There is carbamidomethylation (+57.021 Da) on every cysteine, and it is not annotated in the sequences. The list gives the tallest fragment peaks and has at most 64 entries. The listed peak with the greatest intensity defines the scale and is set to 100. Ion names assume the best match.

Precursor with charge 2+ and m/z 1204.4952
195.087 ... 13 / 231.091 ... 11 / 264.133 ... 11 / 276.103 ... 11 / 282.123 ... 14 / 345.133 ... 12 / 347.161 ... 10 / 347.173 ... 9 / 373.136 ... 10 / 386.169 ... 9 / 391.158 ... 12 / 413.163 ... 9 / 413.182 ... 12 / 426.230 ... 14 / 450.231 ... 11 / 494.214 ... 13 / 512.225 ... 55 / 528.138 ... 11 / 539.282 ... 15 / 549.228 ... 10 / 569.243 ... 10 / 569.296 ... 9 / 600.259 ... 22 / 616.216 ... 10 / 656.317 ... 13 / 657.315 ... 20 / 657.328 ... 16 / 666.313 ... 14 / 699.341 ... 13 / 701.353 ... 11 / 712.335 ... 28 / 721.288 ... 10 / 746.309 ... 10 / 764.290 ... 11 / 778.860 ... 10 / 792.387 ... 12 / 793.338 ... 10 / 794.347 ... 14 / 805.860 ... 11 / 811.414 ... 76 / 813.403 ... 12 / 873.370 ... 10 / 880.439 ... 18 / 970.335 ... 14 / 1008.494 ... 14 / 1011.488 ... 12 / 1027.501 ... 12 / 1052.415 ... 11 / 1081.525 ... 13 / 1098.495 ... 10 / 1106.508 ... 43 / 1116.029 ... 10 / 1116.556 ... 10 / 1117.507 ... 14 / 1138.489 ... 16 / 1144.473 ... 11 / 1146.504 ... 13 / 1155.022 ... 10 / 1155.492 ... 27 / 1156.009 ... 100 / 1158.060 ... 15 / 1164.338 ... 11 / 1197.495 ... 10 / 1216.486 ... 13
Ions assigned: y5 569.296; y6 +S 656.317; b2 +HG 195.087; b3 +S 282.123; b4 +M 413.163; b5 +V 512.225; b7 +SL 712.335; b8 +V 811.414; y4-H2O 450.231; y11-H3PO4 1117.507; y11-H2O 1197.495; b5-H2O 494.214; b9-H3PO4 880.439; b11-H3PO4 1008.494; p-H3PO4²⁺ 1155.492; GSM internal 276.103
First choice: HGSMVSLVS[+79.9663]GASGYS[+79.9663]ATSTSSFK
Match confidence: 35%
Not ruled out: HGSMVSLVSGAS[+79.9663]GYS[+79.9663]ATSTSSFK (20%); HGSMVSLVS[+79.9663]GASGYSAT[+79.9663]STSSFK (10%); HGSMVSLVSGAS[+79.9663]GYSAT[+79.9663]STSSFK (5%); something else (30%)
Measured neutral mass: 2406.976 Da

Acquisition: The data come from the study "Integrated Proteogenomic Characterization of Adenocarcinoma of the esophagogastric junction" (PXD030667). Sampled organism(s): Homo sapiens. The enzyme used for digestion was trypsin. Spectra from autoflex.